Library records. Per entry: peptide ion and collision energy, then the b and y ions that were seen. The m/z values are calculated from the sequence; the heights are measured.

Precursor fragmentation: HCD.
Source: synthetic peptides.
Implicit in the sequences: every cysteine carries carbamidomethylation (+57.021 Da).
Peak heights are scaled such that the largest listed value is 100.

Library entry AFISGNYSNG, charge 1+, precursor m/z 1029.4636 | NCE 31
190.082[20] y2
219.113[100] b2
277.114[22] y3
332.197[49] b3
419.229[21] b4
440.178[29] y4
476.250[11] b5
590.293[20] b6
698.274[10] y7
753.357[43] b7

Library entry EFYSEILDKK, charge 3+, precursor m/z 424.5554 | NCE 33
147.113[31] y1
252.163[7] y4²⁺
275.208[100] y2
277.118[10] b2
308.705[7] y5²⁺
373.226[3] y6²⁺
390.235[52] y3
416.742[45] y7²⁺
498.274[21] y8²⁺
503.319[76] y4
616.403[72] y5
745.445[31] y6
832.477[52] y7

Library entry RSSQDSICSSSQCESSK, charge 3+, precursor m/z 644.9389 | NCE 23
147.113[7] y1
234.145[6] y2
321.177[19] y3
331.149[11] b6²⁺
387.691[37] b7²⁺
413.174[8] y7²⁺
456.690[10] y8²⁺
467.706[23] b8²⁺
500.206[26] y9²⁺
580.221[83] y10²⁺
610.250[25] y5
636.763[29] y11²⁺
661.290[66] b6
662.283[21] b12²⁺
738.309[29] y6
774.374[100] b7
825.341[53] y7
912.373[43] y8
934.405[19] b8
999.405[75] y9
1021.437[8] b9
1159.435[56] y10

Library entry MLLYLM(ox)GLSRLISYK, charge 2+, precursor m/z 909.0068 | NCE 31
147.113[40] y1
245.132[100] b2
310.176[40] y2
358.216[70] b3
397.208[90] y3
510.292[20] y4
521.279[20] b4
779.477[10] y6
866.509[20] y7
1036.615[30] y9
1183.650[20] y10
1296.734[10] y11

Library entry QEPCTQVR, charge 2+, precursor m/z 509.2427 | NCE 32
175.119[7] y1
258.108[9] b2
274.187[3] y2
380.692[73] y6²⁺
402.246[6] y3
503.294[18] y4
663.324[18] y5
760.377[100] y6
889.420[2] y7

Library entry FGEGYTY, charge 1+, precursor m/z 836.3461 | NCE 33
182.081[24] y1
205.097[83] b2
283.129[100] y2
334.140[54] b3
391.161[69] b4
446.192[9] y3
554.225[15] b5
655.272[12] b6

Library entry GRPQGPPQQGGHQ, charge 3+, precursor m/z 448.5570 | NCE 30
147.076[9] y1
214.130[8] b2
248.635[10] b5²⁺
297.161[25] b6²⁺
345.688[10] b7²⁺
376.178[7] y7²⁺
409.717[3] b8²⁺
424.704[7] y8²⁺
439.241[9] b4
496.263[100] b5
526.237[30] y5
593.315[11] b6
654.295[5] y6
751.348[49] y7

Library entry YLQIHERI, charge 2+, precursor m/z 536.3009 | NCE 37
132.102[2] y1
277.155[20] b2
277.656[14] y4²⁺
288.203[18] y2
334.198[4] y5²⁺
398.227[5] y6²⁺
405.213[14] b3
417.246[22] y3
454.769[8] y7²⁺
554.305[100] y4
667.389[63] y5
795.447[98] y6
908.531[21] y7

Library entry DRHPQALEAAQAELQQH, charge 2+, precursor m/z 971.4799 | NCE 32
156.077[100] y1
272.135[15] b2
284.135[18] y2
409.194[24] b3
412.194[12] y3
474.238[7] b8²⁺
509.757[16] b9²⁺
525.278[20] y4
545.275[12] b10²⁺
609.305[32] b11²⁺
634.306[11] b5
644.823[27] b12²⁺
654.321[10] y5
705.343[12] b6
709.345[63] b13²⁺
725.358[13] y6
765.887[17] b14²⁺
818.427[17] b7
829.916[23] b15²⁺
835.916[3] y15²⁺
853.416[4] y7
893.945[23] b16²⁺
913.966[13] y16²⁺
924.453[5] y8
947.469[24] b8
995.490[4] y9
1018.506[14] b9
1089.544[16] b10
1124.533[5] y10
1217.602[15] b11
1288.639[9] b12
1417.682[15] b13
1530.766[6] b14